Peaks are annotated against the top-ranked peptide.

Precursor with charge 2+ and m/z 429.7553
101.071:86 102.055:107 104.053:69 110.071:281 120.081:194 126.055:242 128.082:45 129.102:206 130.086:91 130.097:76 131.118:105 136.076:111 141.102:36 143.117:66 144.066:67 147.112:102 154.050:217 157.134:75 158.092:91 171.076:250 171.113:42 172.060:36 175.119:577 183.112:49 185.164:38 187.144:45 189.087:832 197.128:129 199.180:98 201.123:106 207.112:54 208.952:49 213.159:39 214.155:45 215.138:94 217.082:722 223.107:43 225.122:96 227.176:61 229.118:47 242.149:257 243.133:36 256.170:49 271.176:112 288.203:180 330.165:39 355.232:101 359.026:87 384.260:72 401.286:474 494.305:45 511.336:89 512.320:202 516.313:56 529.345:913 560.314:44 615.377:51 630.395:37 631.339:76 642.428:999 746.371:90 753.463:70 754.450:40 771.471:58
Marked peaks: 175.119 y1 | 288.203 y2 | 401.286 y3 | 529.345 y4 | 642.428 y5 | 771.471 y6 | 217.082 b2 | 330.165 b3 | 158.092 y1-NH3 | 271.176 y2-NH3 | 384.260 y3-NH3 | 511.336 y4-H2O | 512.320 y4-NH3 | 753.463 y6-H2O | 754.450 y6-NH3 | 189.087 a2 | 199.180 int. LL-CO | 214.155 int. IQ-CO | 215.138 int. EI-CO | 225.122 int. EI-H2O | 227.176 int. LL | 242.149 int. IQ | 243.133 int. EI | 355.232 int. IQL | 101.071 imm. Q | 102.055 imm. E
Putative peptide: SEIQLLR (confidence 0.99)
Modified residues: none
Monoisotopic mass: 857.4971 Da
Error: -1.2 ppm
Explained intensity: 65%
Cleavages seen: 6 of 6
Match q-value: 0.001
Order taken from the database: none

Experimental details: Organism of origin: Drosophila melanogaster. Proteolysis: trypsin. Precursors were fragmented using HCD; instrument: Q Exactive.